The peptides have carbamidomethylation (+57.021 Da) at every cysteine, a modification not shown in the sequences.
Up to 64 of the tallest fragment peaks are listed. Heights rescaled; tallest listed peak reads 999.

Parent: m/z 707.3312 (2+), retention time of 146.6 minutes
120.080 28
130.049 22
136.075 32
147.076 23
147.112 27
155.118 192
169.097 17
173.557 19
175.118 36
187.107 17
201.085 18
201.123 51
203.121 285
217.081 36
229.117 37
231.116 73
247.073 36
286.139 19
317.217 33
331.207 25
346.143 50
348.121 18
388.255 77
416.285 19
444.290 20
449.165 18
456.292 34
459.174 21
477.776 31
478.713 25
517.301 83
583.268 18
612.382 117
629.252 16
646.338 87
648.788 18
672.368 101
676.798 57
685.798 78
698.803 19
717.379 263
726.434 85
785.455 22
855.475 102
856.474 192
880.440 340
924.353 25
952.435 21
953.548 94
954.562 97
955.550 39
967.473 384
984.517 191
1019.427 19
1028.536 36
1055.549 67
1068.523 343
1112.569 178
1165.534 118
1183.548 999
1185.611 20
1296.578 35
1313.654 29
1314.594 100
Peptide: VMDTSYAEEAGLK
Posterior probability: 99%
PTMs: none
Mass error: -1.1 ppm
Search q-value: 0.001
Protein's organism: Schaalia odontolytica
Precursor neutral mass: 1412.648 Da
Annotation:
136.08: immonium Y
147.11: y1
201.09: int(AE)
203.12: a2
217.08: int(DT)
231.12: b2
247.07: int(MD)
317.22: y3
346.14: b3
348.12: int(MDT)
388.26: y4
517.30: y5
583.27: y11-H2O++
646.34: y6
648.79: y12-H2O++
717.38: y7
880.44: y8
967.47: y9
1068.52: y10
1165.53: y11-H2O
1183.55: y11
1296.58: y12-H2O
1314.59: y12

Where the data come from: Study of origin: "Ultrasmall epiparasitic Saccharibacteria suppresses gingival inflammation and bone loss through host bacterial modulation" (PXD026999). The sample was sourced from Schaalia odontolytica. Sample details: material: cell wall; medium: brain heart infusion (BHI) broth; time: 24 h growth; extract: mutanolysin-released cell wall proteins. Proteolysis was carried out with trypsin. Spectrometer: Orbitrap Fusion.